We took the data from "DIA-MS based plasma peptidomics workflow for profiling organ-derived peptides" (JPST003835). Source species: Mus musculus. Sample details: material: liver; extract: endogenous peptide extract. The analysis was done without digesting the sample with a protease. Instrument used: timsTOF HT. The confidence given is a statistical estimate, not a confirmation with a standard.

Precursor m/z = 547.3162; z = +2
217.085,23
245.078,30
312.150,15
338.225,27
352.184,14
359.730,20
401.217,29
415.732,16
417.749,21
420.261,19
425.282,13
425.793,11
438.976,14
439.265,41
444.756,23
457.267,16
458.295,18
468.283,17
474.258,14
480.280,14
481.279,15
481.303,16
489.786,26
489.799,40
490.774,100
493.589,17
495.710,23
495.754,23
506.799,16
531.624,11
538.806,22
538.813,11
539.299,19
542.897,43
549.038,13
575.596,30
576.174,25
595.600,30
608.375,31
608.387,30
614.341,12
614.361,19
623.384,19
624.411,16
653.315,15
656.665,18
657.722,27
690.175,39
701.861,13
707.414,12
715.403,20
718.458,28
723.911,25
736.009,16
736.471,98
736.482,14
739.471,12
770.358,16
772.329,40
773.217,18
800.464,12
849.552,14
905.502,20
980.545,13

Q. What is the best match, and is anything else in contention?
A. DELKKKYGI (confidence 99%)

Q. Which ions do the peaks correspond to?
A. y3 at 352.184; y4 at 480.280; y5 at 608.375; y6 at 736.471; y7 at 849.552; y7²⁺ at 425.282; y8²⁺ at 489.799; b2 at 245.078; b5 at 614.341; b7 at 905.502; a2 at 217.085; prec-NH3²⁺ at 538.806; int. KKY at 420.261

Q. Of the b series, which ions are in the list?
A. b2, b5 and b7.

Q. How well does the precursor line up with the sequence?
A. Compared with the calculated m/z (547.3162), the error amounts to -0.1 ppm.

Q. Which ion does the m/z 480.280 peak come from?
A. m/z 480.280 is labelled y4, which refers to the last 4 residues (KYGI), charge 1+.

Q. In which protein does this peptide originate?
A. Acyl-CoA-binding protein (Dbi, P31786), residues 79 to 87.